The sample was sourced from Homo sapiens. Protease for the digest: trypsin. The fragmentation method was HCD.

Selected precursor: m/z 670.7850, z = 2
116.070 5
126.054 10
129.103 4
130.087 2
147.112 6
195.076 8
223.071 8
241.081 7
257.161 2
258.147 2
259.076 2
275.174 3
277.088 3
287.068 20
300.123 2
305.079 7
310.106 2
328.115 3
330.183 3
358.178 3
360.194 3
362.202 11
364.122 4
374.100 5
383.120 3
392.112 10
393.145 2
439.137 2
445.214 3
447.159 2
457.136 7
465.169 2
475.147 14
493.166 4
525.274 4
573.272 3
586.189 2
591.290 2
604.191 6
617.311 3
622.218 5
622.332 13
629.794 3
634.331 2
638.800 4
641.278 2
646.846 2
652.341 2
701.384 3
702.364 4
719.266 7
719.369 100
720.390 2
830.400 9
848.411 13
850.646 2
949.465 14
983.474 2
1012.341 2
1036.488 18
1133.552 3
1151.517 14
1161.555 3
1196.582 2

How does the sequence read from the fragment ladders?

Precursor neutral mass is 1339.555 Da (m/z 670.7850, charge state 2+).

The y ladder begins at 19.018 (water plus a proton) and is read from the C-terminus:
y1 147.112: +128.094 = K
y2 275.174: +128.062 = Q
y3 362.202: +87.028 = S
y4 525.274: +163.072 = Y
y5 622.332: +97.058 = P
y6 719.369: +97.037 = P
y7 848.411: +129.042 = E
y8 949.465: +101.054 = T
y9 1036.488: +87.023 = S
y10 1151.517: +115.029 = D
Interval from the last y ion to the full peptide (MH+): 189.05 = M(+15.99) with the terminal +42.01

b ions in order from the N-terminus, measured from a proton (1.007):
b 305.079: +304.072 = a gap, not read here
b 392.112: +87.033 = S
b 493.166: +101.054 = T
b 719.266: +226.100 = perhaps E + P (order unknown)

The peptide in the match is [+42.0106]-M[+15.9949]DSTEPPYSQK, at 1339.560 Da by calculation.

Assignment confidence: 0.99
Fragment annotation: 129.103 [y_1-H2O]; 130.087 [y_1-NH3]; 147.112 [y_1]; 241.081 [b_2-CH4SO]; 257.161 [y_2-H2O]; 258.147 [y_2-NH3]; 275.174 [y_2]; 277.088 [a_2]; 287.068 [b_2-H2O]; 305.079 [b_2]; 328.115 [b_3-CH4SO]; 358.178 [internal-PPY]; 360.194 [y_6^2]; 362.202 [y_3]; 364.122 [a_3]; 374.100 [b_3-H2O]; 392.112 [b_3]; 475.147 [b_4-H2O]; 493.166 [b_4]; 525.274 [y_4]; 604.191 [b_5-H2O]; 622.332 [y_5]; 719.266 [b_6]; 719.369 [y_6]; 830.400 [y_7-H2O]; 848.411 [y_7]; 949.465 [y_8]; 1036.488 [y_9]; 1151.517 [y_10]